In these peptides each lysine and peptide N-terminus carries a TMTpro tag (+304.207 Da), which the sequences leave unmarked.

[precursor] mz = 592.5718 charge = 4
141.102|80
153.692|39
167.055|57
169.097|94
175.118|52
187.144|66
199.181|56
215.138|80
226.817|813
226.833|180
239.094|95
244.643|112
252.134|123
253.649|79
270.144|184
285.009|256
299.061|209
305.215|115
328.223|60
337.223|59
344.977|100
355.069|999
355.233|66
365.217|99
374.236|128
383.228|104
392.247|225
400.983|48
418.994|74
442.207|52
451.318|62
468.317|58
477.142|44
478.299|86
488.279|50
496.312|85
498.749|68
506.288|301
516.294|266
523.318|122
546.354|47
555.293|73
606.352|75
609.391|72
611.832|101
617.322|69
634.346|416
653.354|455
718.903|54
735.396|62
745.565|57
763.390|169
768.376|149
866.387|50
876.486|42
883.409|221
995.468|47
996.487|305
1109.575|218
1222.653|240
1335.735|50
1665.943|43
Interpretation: SNQEPATILLIDDHPMLR - confident
Precursor mass error: -0.3 ppm | Matched intensity: 55% | Bond coverage: 14 of 17 | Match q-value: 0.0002 | Observed mass: 2366.258 Da
Peak labels:
141.102|80 = int(PA-CO)
153.692|39 = none
167.055|57 = none
169.097|94 = int(PA)
175.118|52 = y1+
187.144|66 = int(TI-CO)
199.181|56 = none
215.138|80 = int(TI)
226.817|813 = none
226.833|180 = none
239.094|95 = none
244.643|112 = none
252.134|123 = int(PAT-H2O)
253.649|79 = none
270.144|184 = int(PAT)
285.009|256 = none
299.061|209 = none
305.215|115 = cleaved tag
328.223|60 = int(TIL)
337.223|59 = none
344.977|100 = none
355.069|999 = none
355.233|66 = none
365.217|99 = none
374.236|128 = none
383.228|104 = int(PATI)
392.247|225 = b1+
400.983|48 = none
418.994|74 = none
442.207|52 = y7++
451.318|62 = none
468.317|58 = none
477.142|44 = none
478.299|86 = a2+
488.279|50 = b2-H2O+
496.312|85 = int(PATIL)
498.749|68 = y8++
506.288|301 = b2+
516.294|266 = y4+
523.318|122 = none
546.354|47 = none
555.293|73 = y9++
606.352|75 = a3+
609.391|72 = int(PATILL)
611.832|101 = y10++
617.322|69 = b3-NH3+
634.346|416 = b3+
653.354|455 = y5+
718.903|54 = y12++
735.396|62 = a4+
745.565|57 = none
763.390|169 = b4+
768.376|149 = y6+
866.387|50 = y7-NH3+
876.486|42 = none
883.409|221 = y7+
995.468|47 = none
996.487|305 = y8+
1109.575|218 = y9+
1222.653|240 = y10+
1335.735|50 = y11+
1665.943|43 = none

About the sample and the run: The sample was digested using trypsin. Acquired on Orbitrap Fusion Lumos.